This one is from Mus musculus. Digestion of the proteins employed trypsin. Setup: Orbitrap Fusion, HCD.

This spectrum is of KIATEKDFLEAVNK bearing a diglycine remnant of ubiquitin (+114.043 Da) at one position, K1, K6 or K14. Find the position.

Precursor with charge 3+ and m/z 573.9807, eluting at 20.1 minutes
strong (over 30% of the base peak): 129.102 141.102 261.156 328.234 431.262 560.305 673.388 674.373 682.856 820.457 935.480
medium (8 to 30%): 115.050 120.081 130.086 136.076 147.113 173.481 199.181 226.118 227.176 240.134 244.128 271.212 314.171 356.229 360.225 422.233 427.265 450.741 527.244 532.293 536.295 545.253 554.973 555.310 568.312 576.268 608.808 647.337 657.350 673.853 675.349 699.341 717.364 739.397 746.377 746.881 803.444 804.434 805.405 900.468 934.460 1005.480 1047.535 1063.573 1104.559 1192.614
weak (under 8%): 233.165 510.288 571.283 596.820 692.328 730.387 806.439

Site assignment: K1 (K[GG]IATEKDFLEAVNK). Looking at y11 2+ at 647.337, y12 2+ at 682.856 and y13 2+ at 739.397, the match is with K1, not with K6. K1 fits y5 at 560.305, y12 2+ at 682.856 and y8 at 935.480; the alternative, K14, fails to.

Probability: 0.99
Identified fragments: [(120.081, "immonium F"), (129.102, "y1-H2O"), (130.086, "y1-NH3"), (147.113, "y1"), (244.128, "y2-NH3"), (261.156, "y2"), (314.171, "internal LEA"), (328.234, "a2"), (356.229, "b2"), (360.225, "y3"), (427.265, "b3"), (431.262, "y4"), (450.741, "b7 2+"), (532.293, "y9 2+"), (560.305, "y5"), (568.312, "precursor-NH3 3+"), (596.820, "y10 2+"), (647.337, "y11 2+"), (657.350, "b5"), (673.388, "y6"), (673.853, "y12-H2O 2+"), (682.856, "y12 2+"), (730.387, "b12 2+"), (739.397, "y13 2+"), (820.457, "y7"), (900.468, "b7"), (935.480, "y8"), (1047.535, "b8"), (1063.573, "y9"), (1192.614, "y10")]